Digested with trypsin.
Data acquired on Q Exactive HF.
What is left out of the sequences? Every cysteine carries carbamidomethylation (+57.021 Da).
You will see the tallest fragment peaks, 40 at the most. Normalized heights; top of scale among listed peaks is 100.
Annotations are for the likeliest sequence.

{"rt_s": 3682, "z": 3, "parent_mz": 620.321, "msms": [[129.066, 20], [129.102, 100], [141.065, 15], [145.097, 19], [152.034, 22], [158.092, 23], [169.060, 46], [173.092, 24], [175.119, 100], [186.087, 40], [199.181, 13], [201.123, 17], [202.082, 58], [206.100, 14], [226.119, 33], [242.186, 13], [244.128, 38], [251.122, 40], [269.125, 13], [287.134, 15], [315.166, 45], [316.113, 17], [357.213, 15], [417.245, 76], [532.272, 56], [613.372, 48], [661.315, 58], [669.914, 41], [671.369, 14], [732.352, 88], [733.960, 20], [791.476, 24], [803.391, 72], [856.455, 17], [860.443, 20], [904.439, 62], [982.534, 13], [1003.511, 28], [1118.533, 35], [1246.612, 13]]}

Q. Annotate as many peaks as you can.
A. y1 = 175.119, y6 = 732.352, y3 = 417.245, y7 = 803.391, y8 = 904.439, SN internal = 202.082, y5 = 661.315, y4 = 532.272, b2-NH3 = 169.060, SNL internal = 315.166, b2 = 186.087, KD internal = 244.128, y10 = 1118.533, y9 = 1003.511, TA internal = 173.092, a2 = 158.092, TA-CO internal = 145.097, AED internal = 316.113, VT internal = 201.123, b8 = 856.455, LKD internal = 357.213, y2-NH3 = 287.134, LK internal = 242.186

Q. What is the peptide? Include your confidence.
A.
#1 GQSNLLKDVTAAEDLER	99%

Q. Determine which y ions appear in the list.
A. y1, y3, y4, y5, y6, y7, y8, y9 and y10.